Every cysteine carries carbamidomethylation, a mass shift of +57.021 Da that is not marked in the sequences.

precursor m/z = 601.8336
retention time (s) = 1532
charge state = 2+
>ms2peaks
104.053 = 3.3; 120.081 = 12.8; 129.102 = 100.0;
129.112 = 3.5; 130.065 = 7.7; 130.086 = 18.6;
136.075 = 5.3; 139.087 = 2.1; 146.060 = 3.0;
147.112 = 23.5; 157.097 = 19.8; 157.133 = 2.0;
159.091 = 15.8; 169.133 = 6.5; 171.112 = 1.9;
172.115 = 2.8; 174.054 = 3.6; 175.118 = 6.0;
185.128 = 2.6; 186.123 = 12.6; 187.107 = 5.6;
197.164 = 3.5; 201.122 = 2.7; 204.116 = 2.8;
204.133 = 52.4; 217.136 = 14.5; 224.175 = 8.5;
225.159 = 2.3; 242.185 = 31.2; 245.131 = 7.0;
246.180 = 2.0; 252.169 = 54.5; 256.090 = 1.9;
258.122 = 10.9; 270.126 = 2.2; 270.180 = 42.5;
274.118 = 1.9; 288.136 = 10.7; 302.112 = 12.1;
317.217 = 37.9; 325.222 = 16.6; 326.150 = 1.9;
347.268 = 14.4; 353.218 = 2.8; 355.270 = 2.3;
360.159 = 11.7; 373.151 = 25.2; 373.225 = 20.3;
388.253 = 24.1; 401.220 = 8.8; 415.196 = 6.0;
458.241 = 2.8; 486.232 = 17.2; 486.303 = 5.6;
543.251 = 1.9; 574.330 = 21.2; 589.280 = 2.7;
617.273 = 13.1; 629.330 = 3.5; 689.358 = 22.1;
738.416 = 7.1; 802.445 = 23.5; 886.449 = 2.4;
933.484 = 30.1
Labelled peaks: 104.053 [M immonium], 129.102 [a(1)], 130.086 [y(1)-NH3], 147.112 [y(1)], 157.097 [b(1)], 157.133 [internal-AL-CO], 159.091 [W immonium], 171.112 [internal-LG], 185.128 [internal-AL], 186.123 [y(2)-H2O], 187.107 [y(2)-NH3], 204.133 [y(2)], 217.136 [internal-IM-CO], 242.185 [a(2)], 245.131 [internal-IM], 252.169 [b(2)-H2O], 258.122 [internal-WA], 270.180 [b(2)], 274.118 [internal-DW-CO], 302.112 [internal-DW], 317.217 [y(3)], 360.159 [internal-MLD], 373.151 [internal-DWA], 373.225 [a(3)], 388.253 [y(4)], 401.220 [b(3)], 415.196 [internal-LDW], 458.241 [y(8)-H2O++], 486.232 [internal-LDWA], 574.330 [y(5)], 629.330 [b(5)], 689.358 [y(6)], 802.445 [y(7)], 886.449 [b(7)], 933.484 [y(8)]
Best match: [+27.9949]-KIMLDWALGK (0.90)
Modified residues: formylation on the N-terminus; Chemical formula: C56H91N13O14S; Calculated mass: 1201.6529 Da; Precursor error: -0.2 ppm; Cleavages seen: 9 of 9; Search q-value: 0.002; Protein: NACHT, LRR and PYD domains-containing protein 3 (Nlrp3, Q8R4B8); Location: 234-243; Protein's organism: Mus musculus; Residues the ladder does not order: none

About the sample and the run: This sample is of Mus musculus origin. The sample was digested using trypsin. The fragmentation method was HCD, and the measurements were made on Q Exactive HF.